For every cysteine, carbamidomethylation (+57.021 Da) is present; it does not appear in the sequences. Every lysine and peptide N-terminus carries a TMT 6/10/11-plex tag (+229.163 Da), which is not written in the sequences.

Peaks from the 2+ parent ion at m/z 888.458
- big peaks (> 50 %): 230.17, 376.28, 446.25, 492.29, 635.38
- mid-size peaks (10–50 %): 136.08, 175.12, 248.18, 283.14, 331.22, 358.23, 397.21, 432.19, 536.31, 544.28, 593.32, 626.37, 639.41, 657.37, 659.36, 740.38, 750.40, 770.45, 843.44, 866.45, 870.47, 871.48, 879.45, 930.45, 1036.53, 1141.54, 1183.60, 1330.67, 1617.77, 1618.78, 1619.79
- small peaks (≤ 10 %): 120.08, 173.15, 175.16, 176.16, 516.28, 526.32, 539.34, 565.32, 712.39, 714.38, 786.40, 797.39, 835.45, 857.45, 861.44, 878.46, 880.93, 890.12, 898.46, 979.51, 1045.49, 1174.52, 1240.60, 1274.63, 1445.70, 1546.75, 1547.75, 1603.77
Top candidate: TN[+0.9840]FFGTQDVCK
Confidence in the match: 99%
PTMs: deamidation on N2; Monoisotopic mass: 1774.8966 Da; Share of listed intensity explained: 46%; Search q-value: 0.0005; Order taken from the database: none
Peak labels:
376.28,y(1)
536.31,y(2)
635.38,y(3)
750.40,y(4)
878.46,y(5)
979.51,y(6)
1036.53,y(7)
1183.60,y(8)
1330.67,y(9)
1445.70,y(10)
331.22,b(1)
446.25,b(2)
593.32,b(3)
740.38,b(4)
898.46,b(6)
1141.54,b(8)
1240.60,b(9)
861.44,y(5)-NH3
565.32,a(3)
712.39,a(4)
879.45,precursor-H2O++
120.08,F immonium
230.17,tag ion

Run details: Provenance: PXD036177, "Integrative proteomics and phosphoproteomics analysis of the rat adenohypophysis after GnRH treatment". Origin (species): Rattus norvegicus. Experimental condition: material: adenohypophysis; multiplexed conditions: negative control and GnRH (gonadorelin) treated. Peptides were produced with trypsin as the protease. Instrument: Q Exactive HF (fragmentation by HCD).